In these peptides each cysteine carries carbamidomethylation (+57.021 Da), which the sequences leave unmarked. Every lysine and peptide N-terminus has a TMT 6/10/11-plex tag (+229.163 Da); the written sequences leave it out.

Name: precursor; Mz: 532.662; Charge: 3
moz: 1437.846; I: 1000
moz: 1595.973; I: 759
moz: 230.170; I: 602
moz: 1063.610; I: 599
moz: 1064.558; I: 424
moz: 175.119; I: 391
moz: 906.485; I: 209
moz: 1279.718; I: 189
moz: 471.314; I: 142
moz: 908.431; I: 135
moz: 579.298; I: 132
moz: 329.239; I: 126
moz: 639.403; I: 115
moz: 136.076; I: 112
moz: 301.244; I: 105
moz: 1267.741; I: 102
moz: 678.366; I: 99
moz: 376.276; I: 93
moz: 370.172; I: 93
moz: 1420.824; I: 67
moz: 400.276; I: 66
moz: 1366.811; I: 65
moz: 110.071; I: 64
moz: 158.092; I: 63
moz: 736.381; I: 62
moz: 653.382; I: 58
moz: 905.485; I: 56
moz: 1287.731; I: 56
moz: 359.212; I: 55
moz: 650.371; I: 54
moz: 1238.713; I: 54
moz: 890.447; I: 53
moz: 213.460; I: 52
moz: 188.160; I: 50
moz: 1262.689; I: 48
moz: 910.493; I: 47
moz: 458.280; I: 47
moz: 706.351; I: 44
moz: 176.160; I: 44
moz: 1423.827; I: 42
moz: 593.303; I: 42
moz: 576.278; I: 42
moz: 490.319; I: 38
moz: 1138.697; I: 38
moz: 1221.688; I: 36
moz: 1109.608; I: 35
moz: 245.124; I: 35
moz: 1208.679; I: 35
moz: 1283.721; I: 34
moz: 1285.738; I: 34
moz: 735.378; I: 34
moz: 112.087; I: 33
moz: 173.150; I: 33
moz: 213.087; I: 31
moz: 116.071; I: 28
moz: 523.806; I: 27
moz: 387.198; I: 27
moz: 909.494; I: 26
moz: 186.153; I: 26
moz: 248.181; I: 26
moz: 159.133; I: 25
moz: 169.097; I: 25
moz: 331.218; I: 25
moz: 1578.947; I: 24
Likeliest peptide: VEQKYNK
Estimated confidence: very likely
Alternatives: -
Modifications: only the fixed ones | Molecular formula: C64[13C]12H125N14[15N]3O19 | Calculated monoisotopic mass: 1594.9651 Da | Matched intensity: 28% | Measured neutral mass: 1594.964 Da
What each peak is: precursor (1595.973) | whole tag (230.170) | b1 (329.239) | imm Y (136.076) | a1 (301.244) | y6 (1267.741) | y1 (376.276) | y3 (653.382) | b2 (458.280) | y2 (490.319) | y5 (1138.697)

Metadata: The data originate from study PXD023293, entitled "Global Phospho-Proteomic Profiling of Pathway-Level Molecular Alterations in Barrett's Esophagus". The sample under study is from Homo sapiens. Digestion of the proteins employed trypsin. For these measurements the instrument was Q Exactive HF-X. Multiply charged fragments may be listed at their singly charged m/z, since the data were charge-deconvoluted.